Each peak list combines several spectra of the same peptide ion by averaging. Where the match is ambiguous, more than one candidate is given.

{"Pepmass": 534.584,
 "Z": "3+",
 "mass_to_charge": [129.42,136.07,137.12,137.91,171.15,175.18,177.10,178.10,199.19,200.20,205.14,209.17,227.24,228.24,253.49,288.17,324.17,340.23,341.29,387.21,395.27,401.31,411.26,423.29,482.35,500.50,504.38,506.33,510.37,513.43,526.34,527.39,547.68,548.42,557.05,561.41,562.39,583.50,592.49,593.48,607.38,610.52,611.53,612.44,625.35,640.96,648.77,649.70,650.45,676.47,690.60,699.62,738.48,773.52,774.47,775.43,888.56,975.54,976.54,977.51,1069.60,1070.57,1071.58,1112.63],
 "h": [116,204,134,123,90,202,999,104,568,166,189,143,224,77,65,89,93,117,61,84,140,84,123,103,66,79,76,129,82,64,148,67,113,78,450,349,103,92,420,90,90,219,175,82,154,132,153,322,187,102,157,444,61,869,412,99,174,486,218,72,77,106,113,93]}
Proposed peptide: GFVDAHSDPDC[+57.0215]LLR
Estimated confidence: almost certain
Modifications: carbamidomethylation on C11; Formula: C68H104N20O23S; Explained intensity: 54%; Backbone bonds with an ion: 12 of 13; Residues whose order the peaks leave open: G1-F2
Matched peaks: y1 at 175.18; a2 at 177.10; b2 at 205.14; y2 at 288.17; y10^3+ at 395.27; y3 at 401.31; y9^2+ at 557.05; y4 at 561.41; y4 isotope at 562.39; y10-H2O^2+ at 583.50; y10^2+ at 592.49; y11-H2O^2+ at 640.96; y11^2+ at 649.70; y5 at 676.47; y12^2+ at 699.62; y6 at 773.52; y6 isotope at 774.47; y7 at 888.56; y8 at 975.54; y8 isotope at 976.54; y9 at 1112.63

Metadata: Species: Zea mays. Fragmentation method: HCD. MS2 resolution: low (0.5 m/z tolerance).